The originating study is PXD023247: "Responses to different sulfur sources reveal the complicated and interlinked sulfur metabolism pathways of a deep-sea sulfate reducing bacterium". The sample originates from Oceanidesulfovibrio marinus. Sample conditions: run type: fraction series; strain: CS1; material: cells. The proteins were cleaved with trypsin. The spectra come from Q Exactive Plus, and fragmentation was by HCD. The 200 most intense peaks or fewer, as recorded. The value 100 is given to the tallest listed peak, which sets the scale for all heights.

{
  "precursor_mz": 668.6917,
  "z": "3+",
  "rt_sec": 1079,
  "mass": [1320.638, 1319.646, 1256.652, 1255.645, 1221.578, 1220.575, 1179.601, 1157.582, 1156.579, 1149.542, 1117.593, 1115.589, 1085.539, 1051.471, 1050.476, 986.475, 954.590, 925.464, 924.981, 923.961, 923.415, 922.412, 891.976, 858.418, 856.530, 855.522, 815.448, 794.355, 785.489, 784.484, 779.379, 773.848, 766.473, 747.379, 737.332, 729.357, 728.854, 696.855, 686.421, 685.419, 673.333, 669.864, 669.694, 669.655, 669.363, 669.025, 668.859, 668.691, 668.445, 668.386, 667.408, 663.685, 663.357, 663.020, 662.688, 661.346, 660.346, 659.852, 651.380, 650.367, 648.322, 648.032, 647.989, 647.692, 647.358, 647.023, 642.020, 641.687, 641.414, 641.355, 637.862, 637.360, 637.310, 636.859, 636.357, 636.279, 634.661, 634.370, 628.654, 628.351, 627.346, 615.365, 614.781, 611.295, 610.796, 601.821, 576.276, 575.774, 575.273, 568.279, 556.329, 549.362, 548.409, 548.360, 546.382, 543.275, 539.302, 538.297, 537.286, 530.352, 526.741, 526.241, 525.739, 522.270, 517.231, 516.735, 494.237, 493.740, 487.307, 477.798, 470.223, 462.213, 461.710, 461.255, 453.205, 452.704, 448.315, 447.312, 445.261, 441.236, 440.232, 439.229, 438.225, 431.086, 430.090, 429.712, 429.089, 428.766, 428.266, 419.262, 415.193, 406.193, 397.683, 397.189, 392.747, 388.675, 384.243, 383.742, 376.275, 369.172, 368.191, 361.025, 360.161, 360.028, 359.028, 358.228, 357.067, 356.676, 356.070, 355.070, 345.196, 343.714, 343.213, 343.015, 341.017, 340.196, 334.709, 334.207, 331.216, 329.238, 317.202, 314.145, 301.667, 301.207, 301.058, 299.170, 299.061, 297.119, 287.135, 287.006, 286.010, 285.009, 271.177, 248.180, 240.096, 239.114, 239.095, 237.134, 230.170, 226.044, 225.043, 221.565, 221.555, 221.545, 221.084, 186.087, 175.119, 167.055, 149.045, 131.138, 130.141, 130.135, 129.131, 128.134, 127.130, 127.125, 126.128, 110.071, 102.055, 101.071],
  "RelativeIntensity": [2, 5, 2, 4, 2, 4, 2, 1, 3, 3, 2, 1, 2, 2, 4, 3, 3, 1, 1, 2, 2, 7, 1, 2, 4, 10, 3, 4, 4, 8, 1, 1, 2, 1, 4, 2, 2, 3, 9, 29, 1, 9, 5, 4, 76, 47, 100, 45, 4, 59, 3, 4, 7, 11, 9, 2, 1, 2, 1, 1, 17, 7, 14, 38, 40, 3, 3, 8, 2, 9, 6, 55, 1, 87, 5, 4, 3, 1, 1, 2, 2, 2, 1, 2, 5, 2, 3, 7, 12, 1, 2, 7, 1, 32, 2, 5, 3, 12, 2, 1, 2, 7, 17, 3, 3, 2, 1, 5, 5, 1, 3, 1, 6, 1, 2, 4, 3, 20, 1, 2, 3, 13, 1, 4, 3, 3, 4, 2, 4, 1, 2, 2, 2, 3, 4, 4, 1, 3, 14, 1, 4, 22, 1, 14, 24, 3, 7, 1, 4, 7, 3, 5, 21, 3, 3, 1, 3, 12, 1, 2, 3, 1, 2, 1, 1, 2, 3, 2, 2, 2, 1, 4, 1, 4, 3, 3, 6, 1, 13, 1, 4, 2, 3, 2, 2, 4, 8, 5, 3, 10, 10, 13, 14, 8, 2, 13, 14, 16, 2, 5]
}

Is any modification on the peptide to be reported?
Yes. Reportable: a TMT 6/10/11-plex tag on the N-terminus, oxidation on M4 and a TMT 6/10/11-plex tag on K15.

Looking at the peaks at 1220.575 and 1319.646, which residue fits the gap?
Subtraction gives 99.071, which matches the residue mass of valine (V) (99.068).

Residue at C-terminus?
K, lysine.

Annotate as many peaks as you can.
{"376.275": "y1", "447.312": "y2", "548.360": "y3", "685.419": "y4", "343.213": "y4++", "784.484": "y5", "392.747": "y5++", "855.522": "y6", "428.266": "y6++", "954.590": "y7", "477.798": "y7++", "634.370": "y10++", "345.196": "b1", "636.279": "b4", "737.332": "b5", "794.355": "b6", "922.412": "b7", "1050.476": "b8", "1149.542": "b9", "1220.575": "b10", "1319.646": "b11", "728.854": "b12++", "779.379": "b13++", "530.352": "y3-H2O", "667.408": "y4-H2O", "334.207": "y4-H2O++", "766.473": "y5-H2O", "383.742": "y5-H2O++", "419.262": "y6-H2O++", "673.333": "b5-CH4SO", "858.418": "b7-CH4SO", "986.475": "b8-CH4SO", "1085.539": "b9-CH4SO", "1156.579": "b10-CH4SO", "1255.645": "b11-CH4SO", "317.202": "a1", "461.255": "a3", "647.358": "parent-CH4SO+++", "662.688": "parent-H2O+++", "668.691": "parent+++", "287.135": "internal TGQ", "299.170": "internal QVA", "314.145": "internal GQQ", "415.193": "internal TGQQ", "101.071": "Q immonium", "110.071": "H immonium", "230.170": "whole tag", "126.128": "tag reporter", "127.125": "tag reporter", "127.130": "tag reporter", "128.134": "tag reporter", "129.131": "tag reporter", "130.135": "tag reporter", "130.141": "tag reporter", "131.138": "tag reporter", "334.709": "y4-H2O++ isotope", "343.714": "y4++ isotope", "384.243": "y5-H2O++ isotope", "428.766": "y6++ isotope", "448.315": "y2 isotope", "549.362": "y3 isotope", "647.692": "parent-CH4SO+++ isotope", "648.032": "parent-CH4SO+++ 2nd isotope", "663.020": "parent-H2O+++ isotope", "663.357": "parent-H2O+++ 2nd isotope", "663.685": "parent-H2O+++ 3rd isotope", "669.025": "parent+++ isotope", "669.363": "parent+++ 2nd isotope", "669.694": "parent+++ 3rd isotope", "686.421": "y4 isotope", "729.357": "b12++ isotope", "785.489": "y5 isotope", "856.530": "y6 isotope", "923.415": "b7 isotope", "1051.471": "b8 isotope", "1157.582": "b10-CH4SO isotope", "1221.578": "b10 isotope", "1256.652": "b11-CH4SO isotope", "1320.638": "b11 isotope"}

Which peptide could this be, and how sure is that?
[+229.1629]-DGSM[+15.9949]TGQQVAVHTAK[+229.1629]
Match probability: 0.99

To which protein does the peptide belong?
Uncharacterized protein (E8L03_08700, A0ABX6NEH1), residues 51 to 65; the same sequence is also encoded elsewhere (other genes: 1).

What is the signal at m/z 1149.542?
m/z 1149.542 is assigned as b9, that is, the first 9 residues (DGSMTGQQV), charge 1+.